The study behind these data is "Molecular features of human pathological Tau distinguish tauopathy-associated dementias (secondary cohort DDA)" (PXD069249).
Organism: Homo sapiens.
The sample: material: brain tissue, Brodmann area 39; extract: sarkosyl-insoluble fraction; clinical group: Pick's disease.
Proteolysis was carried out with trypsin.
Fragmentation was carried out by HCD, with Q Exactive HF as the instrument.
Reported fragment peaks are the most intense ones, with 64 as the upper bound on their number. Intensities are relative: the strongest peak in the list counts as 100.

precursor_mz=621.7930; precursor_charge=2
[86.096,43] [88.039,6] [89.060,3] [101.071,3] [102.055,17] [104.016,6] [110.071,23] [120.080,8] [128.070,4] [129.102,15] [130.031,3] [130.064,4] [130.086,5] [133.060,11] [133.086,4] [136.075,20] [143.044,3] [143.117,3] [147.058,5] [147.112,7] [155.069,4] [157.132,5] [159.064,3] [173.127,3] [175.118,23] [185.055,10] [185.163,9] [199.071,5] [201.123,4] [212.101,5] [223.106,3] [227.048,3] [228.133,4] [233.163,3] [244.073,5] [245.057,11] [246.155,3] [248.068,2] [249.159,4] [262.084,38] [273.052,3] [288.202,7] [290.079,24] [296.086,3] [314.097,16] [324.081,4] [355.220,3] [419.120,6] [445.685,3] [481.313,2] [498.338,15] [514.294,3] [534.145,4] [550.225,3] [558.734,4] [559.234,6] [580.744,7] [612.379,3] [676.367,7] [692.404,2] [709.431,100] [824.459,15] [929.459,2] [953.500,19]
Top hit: DC[Propionamide]EDPNPLIR
Probability correct: 99%
Also possible: none in contention
Modifications: propionamide on C2 | Theoretical neutral mass: 1241.5710 Da | Error: +0.3 ppm | Explained intensity: 55% | Backbone bonds with an ion: 7 of 9 | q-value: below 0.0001 | Measured neutral mass: 1241.571 Da
Peak identities: 86.096 [imm L/I] | 88.039 [a1] | 102.055 [imm E] | 175.118 [y1] | 212.101 [PN internal] | 262.084 [a2] | 288.202 [y2] | 290.079 [b2] | 355.220 [y6++] | 419.120 [b3] | 481.313 [y4-NH3] | 498.338 [y4] | 534.145 [b4] | 612.379 [y5] | 692.404 [y6-NH3] | 709.431 [y6] | 824.459 [y7] | 953.500 [y8]